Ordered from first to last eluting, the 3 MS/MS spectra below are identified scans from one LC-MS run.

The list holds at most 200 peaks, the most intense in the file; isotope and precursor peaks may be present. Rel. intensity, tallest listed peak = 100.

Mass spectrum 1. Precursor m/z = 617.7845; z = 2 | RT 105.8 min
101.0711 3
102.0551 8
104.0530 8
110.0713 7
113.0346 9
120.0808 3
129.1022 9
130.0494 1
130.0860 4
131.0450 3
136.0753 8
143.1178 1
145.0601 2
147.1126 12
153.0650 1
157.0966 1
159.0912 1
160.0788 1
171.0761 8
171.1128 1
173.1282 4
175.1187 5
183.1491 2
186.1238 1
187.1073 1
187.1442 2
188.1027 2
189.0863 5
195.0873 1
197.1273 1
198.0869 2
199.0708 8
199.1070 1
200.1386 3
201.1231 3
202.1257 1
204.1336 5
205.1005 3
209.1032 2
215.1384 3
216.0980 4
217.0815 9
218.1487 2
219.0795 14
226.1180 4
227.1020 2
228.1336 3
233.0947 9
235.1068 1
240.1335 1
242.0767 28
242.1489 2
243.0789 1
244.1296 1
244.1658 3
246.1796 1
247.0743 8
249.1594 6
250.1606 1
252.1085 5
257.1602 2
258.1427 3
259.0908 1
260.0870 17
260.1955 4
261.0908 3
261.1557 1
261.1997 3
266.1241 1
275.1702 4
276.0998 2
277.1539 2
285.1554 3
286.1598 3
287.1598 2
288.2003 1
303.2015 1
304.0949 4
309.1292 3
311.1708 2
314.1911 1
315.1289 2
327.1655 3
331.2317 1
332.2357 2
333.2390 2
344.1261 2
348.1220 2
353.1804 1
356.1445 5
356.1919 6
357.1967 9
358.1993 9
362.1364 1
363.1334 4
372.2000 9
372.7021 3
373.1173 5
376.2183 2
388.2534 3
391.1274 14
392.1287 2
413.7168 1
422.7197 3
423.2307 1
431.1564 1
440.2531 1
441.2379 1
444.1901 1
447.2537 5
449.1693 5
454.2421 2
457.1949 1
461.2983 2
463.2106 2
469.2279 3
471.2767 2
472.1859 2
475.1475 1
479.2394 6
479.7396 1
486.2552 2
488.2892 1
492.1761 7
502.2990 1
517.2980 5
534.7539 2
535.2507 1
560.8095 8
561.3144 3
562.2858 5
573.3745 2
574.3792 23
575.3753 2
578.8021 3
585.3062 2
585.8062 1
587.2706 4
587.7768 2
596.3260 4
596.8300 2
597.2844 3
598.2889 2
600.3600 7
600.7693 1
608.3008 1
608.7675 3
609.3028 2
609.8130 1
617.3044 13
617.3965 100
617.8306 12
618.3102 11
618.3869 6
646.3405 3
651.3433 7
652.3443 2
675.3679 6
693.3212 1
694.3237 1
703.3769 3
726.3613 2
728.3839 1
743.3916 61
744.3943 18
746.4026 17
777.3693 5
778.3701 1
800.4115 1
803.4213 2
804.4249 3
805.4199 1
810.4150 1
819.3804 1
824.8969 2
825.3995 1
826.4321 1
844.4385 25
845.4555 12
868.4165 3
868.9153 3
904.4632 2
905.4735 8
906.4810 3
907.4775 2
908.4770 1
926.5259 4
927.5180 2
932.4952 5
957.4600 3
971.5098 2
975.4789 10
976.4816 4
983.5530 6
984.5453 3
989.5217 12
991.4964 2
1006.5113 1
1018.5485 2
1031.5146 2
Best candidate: [Carbamyl]-SEMTPEELQK, confident
Protein: Small nuclear ribonucleoprotein Sm D2 (SNRPD2, P62316) | Organism: Homo sapiens | Order not fixed by the main ion series: none
Fragment assignments: 101.07: Q immonium; 102.06: E immonium; 104.05: M immonium; 129.10: y1-H2O; 130.09: y1-NH3; 131.05: b1; 147.11: y1; 242.08: b2-H2O; 243.08: b2-H2O isotope; 257.16: y2-H2O; 258.14: y2-NH3; 260.09: b2; 261.09: b2 isotope; 275.17: y2; 344.13: internal EMT-H2O; 356.14: internal PEE; 362.14: internal EMT; 363.13: a3; 372.20: y6^2+; 372.70: y6^2+ isotope; 373.12: b3-H2O; 388.25: y3; 391.13: b3; 392.13: b3 isotope; 413.72: y7-H2O^2+; 422.72: y7^2+; 457.19: internal TPEE; 469.23: internal PEEL; 479.24: y8-H2O^2+; 479.74: y8-H2O^2+ isotope; 492.18: b4; 517.30: y4; 597.28: internal PEELQ; 598.29: internal PEELQ isotope; 646.34: y5; 726.36: y6-NH3; 743.39: y6; 744.39: y6 isotope; 826.43: y7-H2O; 844.44: y7; 957.46: y8-H2O; 975.48: y8; 976.48: y8 isotope

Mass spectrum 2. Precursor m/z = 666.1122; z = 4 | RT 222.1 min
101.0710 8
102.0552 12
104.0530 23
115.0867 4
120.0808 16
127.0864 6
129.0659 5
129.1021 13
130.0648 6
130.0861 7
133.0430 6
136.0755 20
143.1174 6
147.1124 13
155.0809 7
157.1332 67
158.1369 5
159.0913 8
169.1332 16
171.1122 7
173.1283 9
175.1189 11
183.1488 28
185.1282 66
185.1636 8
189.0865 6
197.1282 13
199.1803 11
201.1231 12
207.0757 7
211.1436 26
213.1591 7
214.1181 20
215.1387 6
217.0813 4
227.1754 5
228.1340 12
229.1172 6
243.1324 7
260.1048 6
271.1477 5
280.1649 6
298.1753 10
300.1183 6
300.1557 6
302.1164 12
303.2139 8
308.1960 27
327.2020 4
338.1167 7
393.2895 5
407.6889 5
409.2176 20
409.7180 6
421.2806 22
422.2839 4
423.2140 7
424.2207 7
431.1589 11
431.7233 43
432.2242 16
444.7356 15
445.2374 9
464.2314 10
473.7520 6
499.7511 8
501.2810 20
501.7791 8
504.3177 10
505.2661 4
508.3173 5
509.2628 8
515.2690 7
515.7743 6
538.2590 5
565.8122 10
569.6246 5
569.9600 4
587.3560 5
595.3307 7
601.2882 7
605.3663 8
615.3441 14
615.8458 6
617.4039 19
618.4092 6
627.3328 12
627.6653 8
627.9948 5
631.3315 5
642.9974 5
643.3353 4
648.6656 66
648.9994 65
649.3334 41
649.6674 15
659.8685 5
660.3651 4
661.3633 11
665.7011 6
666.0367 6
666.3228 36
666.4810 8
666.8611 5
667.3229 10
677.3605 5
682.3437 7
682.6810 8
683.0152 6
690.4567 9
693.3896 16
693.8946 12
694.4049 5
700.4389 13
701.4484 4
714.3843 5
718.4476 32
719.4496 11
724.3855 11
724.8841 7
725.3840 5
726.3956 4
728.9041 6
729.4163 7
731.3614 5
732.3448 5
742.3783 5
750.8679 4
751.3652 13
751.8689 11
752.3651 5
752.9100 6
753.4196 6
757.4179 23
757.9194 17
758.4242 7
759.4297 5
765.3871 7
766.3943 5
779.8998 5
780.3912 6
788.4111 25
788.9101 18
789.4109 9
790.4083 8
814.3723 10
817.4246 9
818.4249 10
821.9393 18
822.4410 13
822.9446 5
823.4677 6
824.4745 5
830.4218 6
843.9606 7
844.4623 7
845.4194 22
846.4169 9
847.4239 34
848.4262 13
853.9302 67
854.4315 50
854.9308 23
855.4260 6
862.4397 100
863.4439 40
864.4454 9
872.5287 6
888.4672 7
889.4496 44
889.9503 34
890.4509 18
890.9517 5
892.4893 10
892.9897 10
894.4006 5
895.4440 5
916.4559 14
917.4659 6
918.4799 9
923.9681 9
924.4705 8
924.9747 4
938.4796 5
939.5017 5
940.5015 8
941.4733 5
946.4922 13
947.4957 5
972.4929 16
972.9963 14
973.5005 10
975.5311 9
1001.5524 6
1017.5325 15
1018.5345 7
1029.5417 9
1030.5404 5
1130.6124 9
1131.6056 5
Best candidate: LPPLPVTPGM[Oxidation]EGAGVVIAVGEGVSDRK, confident
Protein: Synaptic vesicle membrane protein VAT-1 homolog (VAT1, Q99536) | Organism: Homo sapiens | Order not fixed by the main ion series: L1-P2, P5-V6, G14-V15, G20-E21, G22-V23, S24-D25
Fragment assignments: 102.06: E immonium; 104.05: M immonium; 129.10: y1-H2O; 130.09: y1-NH3; 147.11: y1; 183.15: a2; 211.14: b2; 228.13: internal AGV; 280.16: internal PVT-H2O; 298.18: internal PVT; 302.12: internal PGM[Oxidation]; 303.21: y2; 308.20: b3; 327.20: internal AGVV; 421.28: b4; 422.28: b4 isotope; 431.16: internal PGM[Oxidation]E; 473.75: y9^2+; 504.32: internal PPLPV; 505.27: y4; 509.26: y10^2+; 565.81: y11^2+; 605.37: internal PPLPVT; 615.34: y12^2+; 615.85: y12^2+ isotope; 617.40: b6; 618.41: b6 isotope; 648.67: y20^3+; 649.00: y20^3+ isotope; 649.33: y20^3+ 2nd isotope; 649.67: y20^3+ 3rd isotope; 661.36: y6; 682.34: y21^3+; 682.68: y21^3+ isotope; 683.02: y21^3+ 2nd isotope; 690.46: a7; 693.39: y14^2+; 693.89: y14^2+ isotope; 700.44: b7-H2O; 701.45: b7-H2O isotope; 718.45: b7; 719.45: b7 isotope; 728.90: y15^2+; 757.42: y16^2+; 757.92: y16^2+ isotope; 758.42: y16^2+ 2nd isotope; 821.94: y17^2+; 822.44: y17^2+ isotope; 822.94: y17^2+ 2nd isotope; 847.42: y8; 848.43: y8 isotope; 872.53: b9; 923.97: y19^2+; 924.47: y19^2+ isotope; 924.97: y19^2+ 2nd isotope; 946.49: y9; 947.50: y9 isotope; 972.49: y20^2+; 973.00: y20^2+ isotope; 973.50: y20^2+ 2nd isotope; 1001.55: b10-H2O; 1017.53: y10; 1018.53: y10 isotope; 1130.61: y11

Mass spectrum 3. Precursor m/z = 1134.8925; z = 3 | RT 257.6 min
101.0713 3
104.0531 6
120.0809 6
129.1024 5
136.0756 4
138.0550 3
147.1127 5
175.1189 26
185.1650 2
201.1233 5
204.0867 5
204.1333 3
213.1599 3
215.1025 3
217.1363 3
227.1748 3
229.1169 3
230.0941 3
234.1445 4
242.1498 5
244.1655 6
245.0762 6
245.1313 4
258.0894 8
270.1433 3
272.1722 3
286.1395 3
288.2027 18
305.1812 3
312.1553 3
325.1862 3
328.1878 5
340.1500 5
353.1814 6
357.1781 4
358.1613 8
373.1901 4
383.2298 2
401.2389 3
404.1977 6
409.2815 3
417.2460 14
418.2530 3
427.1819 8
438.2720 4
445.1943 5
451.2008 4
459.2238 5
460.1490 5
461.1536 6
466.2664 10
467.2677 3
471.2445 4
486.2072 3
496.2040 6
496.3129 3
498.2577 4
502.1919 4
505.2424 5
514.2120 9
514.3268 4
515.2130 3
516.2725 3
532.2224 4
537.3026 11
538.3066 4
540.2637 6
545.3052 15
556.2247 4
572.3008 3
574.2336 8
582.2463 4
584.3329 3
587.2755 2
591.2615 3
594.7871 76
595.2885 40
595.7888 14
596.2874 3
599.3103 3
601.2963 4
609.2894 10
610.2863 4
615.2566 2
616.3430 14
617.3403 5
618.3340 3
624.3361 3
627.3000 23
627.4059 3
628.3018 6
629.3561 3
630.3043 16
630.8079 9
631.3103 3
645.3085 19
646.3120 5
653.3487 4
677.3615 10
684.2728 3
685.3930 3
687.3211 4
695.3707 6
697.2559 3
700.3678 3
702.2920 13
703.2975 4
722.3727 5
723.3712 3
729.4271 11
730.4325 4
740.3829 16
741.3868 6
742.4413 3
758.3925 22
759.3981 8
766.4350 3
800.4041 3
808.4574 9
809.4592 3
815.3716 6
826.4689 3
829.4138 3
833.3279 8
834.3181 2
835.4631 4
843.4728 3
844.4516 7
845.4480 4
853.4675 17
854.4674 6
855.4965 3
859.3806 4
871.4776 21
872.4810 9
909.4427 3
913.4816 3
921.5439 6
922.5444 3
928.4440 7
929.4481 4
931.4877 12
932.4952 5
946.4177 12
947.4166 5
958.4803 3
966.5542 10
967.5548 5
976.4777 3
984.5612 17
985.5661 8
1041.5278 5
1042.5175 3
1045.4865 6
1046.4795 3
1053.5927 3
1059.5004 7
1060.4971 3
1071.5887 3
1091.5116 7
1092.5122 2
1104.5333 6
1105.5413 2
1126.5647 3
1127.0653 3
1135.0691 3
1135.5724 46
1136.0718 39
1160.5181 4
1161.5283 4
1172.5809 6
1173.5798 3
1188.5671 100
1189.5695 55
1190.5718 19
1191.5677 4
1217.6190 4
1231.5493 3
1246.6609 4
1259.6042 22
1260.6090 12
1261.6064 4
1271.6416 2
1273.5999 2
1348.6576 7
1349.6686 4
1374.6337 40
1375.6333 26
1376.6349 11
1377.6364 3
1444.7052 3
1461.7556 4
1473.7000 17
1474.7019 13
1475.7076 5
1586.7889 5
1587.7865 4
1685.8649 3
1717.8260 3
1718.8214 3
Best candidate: EDLSSIILLSEEDLQMLVDAPC[Carbamidomethyl]SDLAQELR, confident
Protein: DNA fragmentation factor subunit alpha (DFFA, O00273) | Organism: Homo sapiens | Order not fixed by the main ion series: E1-D2, E11-D13, L14-Q15
Fragment assignments: 101.07: Q immonium; 104.05: M immonium; 175.12: y1; 185.17: internal LV-CO; 201.12: internal LS; 213.16: internal LV; 215.10: internal VD; 217.14: internal ML-CO; 227.17: internal II; 229.12: internal DL; 230.09: internal PC[Carbamidomethyl]-CO; 242.15: internal LQ; 245.08: b2; 245.13: internal ML; 258.09: internal PC[Carbamidomethyl]; 286.14: internal VDA; 288.20: y2; 328.19: internal LVD; 340.15: b3-H2O; 357.18: internal DLQ; 358.16: b3; 373.19: internal LQM; 401.24: internal LSSI; 417.25: y3; 418.25: y3 isotope; 427.18: b4-H2O; 445.19: b4; 459.22: internal MLVD; 460.15: internal PC[Carbamidomethyl]SD; 461.15: internal SEED; 514.21: b5-H2O; 515.21: b5-H2O isotope; 532.22: b5; 545.31: y4; 594.79: y10^2+; 595.29: y10^2+ isotope; 595.79: y10^2+ 2nd isotope; 596.29: y10^2+ 3rd isotope; 599.31: y5-NH3; 616.34: y5; 627.30: b6-H2O; 628.30: b6-H2O isotope; 630.30: y11^2+; 630.81: y11^2+ isotope; 631.31: y11^2+ 2nd isotope; 645.31: b6; 646.31: b6 isotope; 729.43: y6; 730.43: y6 isotope; 740.38: b7-H2O; 741.39: b7-H2O isotope; 758.39: b7; 759.40: b7 isotope; 844.45: y7; 845.45: y7 isotope; 853.47: b8-H2O; 854.47: b8-H2O isotope; 871.48: b8; 872.48: b8 isotope; 913.48: y8-H2O; 931.49: y8; 932.50: y8 isotope; 966.55: b9-H2O; 967.55: b9-H2O isotope; 984.56: b9; 985.57: b9 isotope; 1071.59: b10; 1091.51: y9; 1092.51: y9 isotope; 1188.57: y10; 1189.57: y10 isotope; 1190.57: y10 2nd isotope; 1191.57: y10 3rd isotope; 1259.60: y11; 1260.61: y11 isotope; 1261.61: y11 2nd isotope; 1374.63: y12; 1375.63: y12 isotope; 1376.63: y12 2nd isotope; 1377.64: y12 3rd isotope; 1444.71: b13; 1473.70: y13; 1474.70: y13 isotope; 1475.71: y13 2nd isotope; 1586.79: y14; 1587.79: y14 isotope; 1717.83: y15; 1718.82: y15 isotope

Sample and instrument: Species of origin: Homo sapiens. Sample conditions: material: cell line; strain: 59M. Protease: trypsin. The technique used to fragment the peptides was HCD.